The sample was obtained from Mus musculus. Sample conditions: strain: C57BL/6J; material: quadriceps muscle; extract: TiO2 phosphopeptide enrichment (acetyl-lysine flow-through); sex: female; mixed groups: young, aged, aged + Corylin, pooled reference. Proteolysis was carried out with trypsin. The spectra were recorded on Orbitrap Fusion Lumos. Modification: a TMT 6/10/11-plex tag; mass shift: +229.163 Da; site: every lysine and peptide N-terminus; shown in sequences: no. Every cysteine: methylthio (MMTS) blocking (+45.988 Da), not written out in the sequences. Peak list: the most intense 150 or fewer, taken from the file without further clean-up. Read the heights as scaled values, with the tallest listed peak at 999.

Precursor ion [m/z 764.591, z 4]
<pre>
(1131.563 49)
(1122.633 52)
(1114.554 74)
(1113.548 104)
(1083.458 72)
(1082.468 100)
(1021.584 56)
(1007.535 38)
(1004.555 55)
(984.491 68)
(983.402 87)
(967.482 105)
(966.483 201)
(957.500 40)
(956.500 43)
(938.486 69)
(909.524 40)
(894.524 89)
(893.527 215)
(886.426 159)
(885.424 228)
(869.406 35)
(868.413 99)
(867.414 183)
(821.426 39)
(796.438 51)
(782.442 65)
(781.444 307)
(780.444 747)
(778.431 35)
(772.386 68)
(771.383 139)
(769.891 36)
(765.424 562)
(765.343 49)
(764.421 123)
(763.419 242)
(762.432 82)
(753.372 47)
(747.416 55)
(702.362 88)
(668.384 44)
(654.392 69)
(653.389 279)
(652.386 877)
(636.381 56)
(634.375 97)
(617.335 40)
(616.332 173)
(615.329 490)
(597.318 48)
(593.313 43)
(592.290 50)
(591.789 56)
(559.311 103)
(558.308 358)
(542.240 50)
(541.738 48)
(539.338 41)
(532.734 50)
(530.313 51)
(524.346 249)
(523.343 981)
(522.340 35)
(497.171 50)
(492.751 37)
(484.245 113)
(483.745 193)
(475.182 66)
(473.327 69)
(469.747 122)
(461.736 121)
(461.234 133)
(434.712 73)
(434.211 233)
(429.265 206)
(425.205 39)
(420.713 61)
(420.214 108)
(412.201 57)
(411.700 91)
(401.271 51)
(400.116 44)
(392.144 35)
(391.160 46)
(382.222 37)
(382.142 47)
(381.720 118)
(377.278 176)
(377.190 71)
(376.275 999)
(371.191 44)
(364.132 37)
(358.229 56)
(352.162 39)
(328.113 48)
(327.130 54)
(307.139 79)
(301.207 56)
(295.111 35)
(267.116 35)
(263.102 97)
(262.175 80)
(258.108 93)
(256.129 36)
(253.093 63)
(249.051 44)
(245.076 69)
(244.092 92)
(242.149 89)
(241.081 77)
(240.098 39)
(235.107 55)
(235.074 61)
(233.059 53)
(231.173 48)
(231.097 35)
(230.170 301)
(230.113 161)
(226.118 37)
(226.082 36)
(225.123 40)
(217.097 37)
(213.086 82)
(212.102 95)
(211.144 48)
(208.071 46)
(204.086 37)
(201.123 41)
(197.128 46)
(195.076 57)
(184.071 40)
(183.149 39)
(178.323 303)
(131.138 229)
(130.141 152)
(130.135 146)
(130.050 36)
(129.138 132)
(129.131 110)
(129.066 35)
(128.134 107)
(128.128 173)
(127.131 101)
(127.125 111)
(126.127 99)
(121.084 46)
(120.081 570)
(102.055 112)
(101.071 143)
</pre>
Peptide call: AGAEGSS[+79.9663]NVFS[+79.9663]M[+15.9949]FDQTQIQEFK (95%)
Molecular formula: C121[13C]8H199N29[15N]2O48P2S; Bonds covered: 15 of 21; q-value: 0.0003; From protein: Myosin regulatory light chain 11 (Myl11, P97457); Location: 10-31; Measured neutral mass: 3054.335 Da
Annotated peaks:
376.275: y1
523.343: y2
262.175: y2 2+
652.386: y3
780.444: y4
893.527: y5
1021.584: y6
1122.633: y7
301.207: b1
358.229: b2
429.265: b3
558.308: b4
615.329: b5
702.362: b6
983.402: b8
1082.468: b9
634.375: y3-H2O
762.432: y4-H2O
381.720: y4-H2O 2+
1004.555: y6-NH3
597.318: b5-H2O
771.383: b7-H3PO4
885.424: b8-H3PO4
984.491: b9-H3PO4
1131.563: b10-H3PO4
401.271: a3
530.313: a4
129.066: int(GA)
212.102: int(QT-H2O)
230.113: int(QT)
235.107: int(FD-CO)
240.098: int(QE-H2O)
242.149: int(QI)
244.092: int(DQ)
258.108: int(QE)
263.102: int(FD)
267.116: int(M[+15.9949]F-CO)
295.111: int(M[+15.9949]F)
371.191: int(IQE)
391.160: int(FDQ)
101.071: immonium Q
102.055: immonium E
120.081: immonium F
230.170: whole tag
126.127: reporter
127.125: reporter
127.131: reporter
128.128: reporter
128.134: reporter
129.131: reporter
129.138: reporter
130.135: reporter
130.141: reporter
131.138: reporter
121.084: immonium F M+1
231.173: whole tag M+1
377.278: y1 M+1
382.222: y4-H2O 2+ M+1
524.346: y2 M+1
559.311: b4 M+1
616.332: b5 M+1
617.335: b5 M+2
653.389: y3 M+1
654.392: y3 M+2
772.386: b7-H3PO4 M+1
781.444: y4 M+1
782.442: y4 M+2
886.426: b8-H3PO4 M+1
894.524: y5 M+1